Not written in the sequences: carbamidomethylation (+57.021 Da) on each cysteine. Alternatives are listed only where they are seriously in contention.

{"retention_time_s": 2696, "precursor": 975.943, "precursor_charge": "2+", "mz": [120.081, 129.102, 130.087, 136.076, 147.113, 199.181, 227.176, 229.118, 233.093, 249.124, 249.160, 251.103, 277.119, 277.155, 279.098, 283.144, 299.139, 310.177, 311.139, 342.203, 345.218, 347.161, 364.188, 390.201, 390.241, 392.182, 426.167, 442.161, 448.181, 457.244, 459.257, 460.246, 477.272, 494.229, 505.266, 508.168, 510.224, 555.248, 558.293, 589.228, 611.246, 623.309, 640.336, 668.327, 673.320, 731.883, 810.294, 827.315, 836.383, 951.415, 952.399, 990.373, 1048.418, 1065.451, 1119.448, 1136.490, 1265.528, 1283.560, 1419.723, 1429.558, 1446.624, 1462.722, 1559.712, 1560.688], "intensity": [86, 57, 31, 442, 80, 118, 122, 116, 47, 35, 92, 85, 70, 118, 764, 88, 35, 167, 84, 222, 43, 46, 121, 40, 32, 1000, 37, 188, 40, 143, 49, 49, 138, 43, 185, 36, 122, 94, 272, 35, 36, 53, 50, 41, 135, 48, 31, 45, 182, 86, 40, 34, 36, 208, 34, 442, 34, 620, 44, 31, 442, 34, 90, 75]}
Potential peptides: {"YDLLYFANDYDTFYK": "confident"}
Mods: none
Molecular formula: C95H123N17O28
Share of listed intensity explained: 83%
Specificity: one end was not made by the enzyme
Matched peaks:
147.11  y1
310.18  y2
457.24  y3
558.29  y4
673.32  y5
836.38  y6
951.42  y7
1065.45  y8
1136.49  y9
1283.56  y10
1446.62  y11
1559.71  y12
279.10  b2
392.18  b3
505.27  b4
668.33  b5
129.10  y1-H2O
130.09  y1-NH3
1048.42  y8-NH3
251.10  a2
364.19  a3
477.27  a4
640.34  a5
199.18  int LL-CO
227.18  int LL
229.12  int DL
249.12  int TF
249.16  int LY-CO
277.16  int LY
283.14  int YF-CO
311.14  int YF
342.20  int DLL
390.24  int LLY
448.18  int FAND
508.17  int NDYD
120.08  immonium F
136.08  immonium Y

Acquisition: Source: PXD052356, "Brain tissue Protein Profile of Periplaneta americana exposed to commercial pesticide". Source species: Periplaneta americana. Proteome of brain tissue from American cockroaches killed by exposure to a commercial pesticide (Laxman Rekha) was profiled to identify proteins expressed under pesticide stress. A single pooled brain lysate from treated insects was analysed. Recorded for this sample: material: brain tissue; treatment: commercial pesticide (Laxman Rekha). Cleavage enzyme: trypsin. Fragmentation was carried out by HCD, with Q Exactive as the instrument.